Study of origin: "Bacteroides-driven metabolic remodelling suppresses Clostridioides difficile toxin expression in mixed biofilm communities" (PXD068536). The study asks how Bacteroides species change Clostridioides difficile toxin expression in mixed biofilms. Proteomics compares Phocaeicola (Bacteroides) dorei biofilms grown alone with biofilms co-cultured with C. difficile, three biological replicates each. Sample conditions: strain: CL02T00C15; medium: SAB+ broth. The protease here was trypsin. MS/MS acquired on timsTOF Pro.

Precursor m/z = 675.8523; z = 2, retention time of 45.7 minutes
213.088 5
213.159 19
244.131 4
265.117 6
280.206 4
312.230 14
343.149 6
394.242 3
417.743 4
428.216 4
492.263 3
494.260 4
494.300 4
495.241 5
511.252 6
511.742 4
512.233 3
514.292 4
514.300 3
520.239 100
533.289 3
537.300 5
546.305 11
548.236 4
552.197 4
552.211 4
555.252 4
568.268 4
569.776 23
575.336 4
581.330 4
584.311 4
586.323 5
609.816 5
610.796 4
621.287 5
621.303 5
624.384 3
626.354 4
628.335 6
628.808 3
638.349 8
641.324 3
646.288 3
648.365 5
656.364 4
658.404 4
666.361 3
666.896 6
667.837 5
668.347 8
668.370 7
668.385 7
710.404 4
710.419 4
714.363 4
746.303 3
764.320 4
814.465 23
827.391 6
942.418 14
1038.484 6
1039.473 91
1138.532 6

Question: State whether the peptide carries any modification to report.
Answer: Yes. Reportable: deamidation on N5.

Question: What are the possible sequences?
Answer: {"VLVPN[Deamidated]GEFFAEK": "99%"}

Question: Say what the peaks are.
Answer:
y(9)²⁺ 520.239
y(9) 1039.473
y(10)²⁺ 569.776
b(2) 213.159
b(3) 312.230
y(8) 942.418
y(7) 827.391
y(10) 1138.532
internal PN[Deamidated] 213.088
b(6) 581.330
y(4) 494.260
y(5) 641.324

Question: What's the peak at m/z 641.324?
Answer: The annotation at m/z 641.324 is y(5), which stands for the last 5 residues (FFAEK), charge 1+.

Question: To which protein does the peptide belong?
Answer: Ribosome-associated translation inhibitor RaiA (raiA, A0A5C6KYZ4), residues 58 to 69.

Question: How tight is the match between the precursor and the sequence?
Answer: Referenced to the computed m/z of 675.8506, the error is +2.5 ppm.